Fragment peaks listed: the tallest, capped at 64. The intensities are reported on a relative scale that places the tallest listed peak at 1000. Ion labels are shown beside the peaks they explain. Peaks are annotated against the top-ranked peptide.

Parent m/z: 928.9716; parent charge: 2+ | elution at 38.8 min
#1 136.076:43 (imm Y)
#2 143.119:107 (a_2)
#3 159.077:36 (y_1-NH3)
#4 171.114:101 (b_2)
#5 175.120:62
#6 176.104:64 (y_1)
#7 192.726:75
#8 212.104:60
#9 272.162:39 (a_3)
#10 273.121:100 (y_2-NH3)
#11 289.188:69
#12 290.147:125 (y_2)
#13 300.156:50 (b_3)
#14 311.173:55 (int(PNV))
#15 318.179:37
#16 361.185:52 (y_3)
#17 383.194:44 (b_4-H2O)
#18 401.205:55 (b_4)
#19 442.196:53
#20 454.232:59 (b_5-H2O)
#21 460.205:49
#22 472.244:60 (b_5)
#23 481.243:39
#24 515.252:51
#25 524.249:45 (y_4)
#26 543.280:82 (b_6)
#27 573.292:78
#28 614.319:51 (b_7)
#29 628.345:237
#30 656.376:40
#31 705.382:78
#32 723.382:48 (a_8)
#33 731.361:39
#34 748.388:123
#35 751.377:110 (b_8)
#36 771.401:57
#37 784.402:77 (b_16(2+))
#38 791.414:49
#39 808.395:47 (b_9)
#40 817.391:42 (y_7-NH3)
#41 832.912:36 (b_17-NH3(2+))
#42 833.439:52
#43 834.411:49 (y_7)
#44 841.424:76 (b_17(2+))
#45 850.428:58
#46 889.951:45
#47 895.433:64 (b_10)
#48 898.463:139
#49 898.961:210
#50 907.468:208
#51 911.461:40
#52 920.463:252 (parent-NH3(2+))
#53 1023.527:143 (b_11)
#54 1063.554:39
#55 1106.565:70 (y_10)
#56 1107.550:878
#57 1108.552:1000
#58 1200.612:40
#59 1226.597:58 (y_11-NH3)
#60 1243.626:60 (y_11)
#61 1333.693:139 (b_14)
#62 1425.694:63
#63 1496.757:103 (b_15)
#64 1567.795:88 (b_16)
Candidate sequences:
* AVETAAAHGSKPNVYANR(cit), high
PTMs: citrullination on R18; Share of listed intensity explained: 40%; Cleavages seen: 14 of 17; Protein: Protein-glutamine gamma-glutamyltransferase K (TGM1, P22735); Position in protein: 556-573; Neutral mass: 1855.929 Da

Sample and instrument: Sample: Homo sapiens. Experimental condition: material: saliva; clinical group: healthy; fraction: 7. The digestion used trypsin. The peptide ions were fragmented by HCD.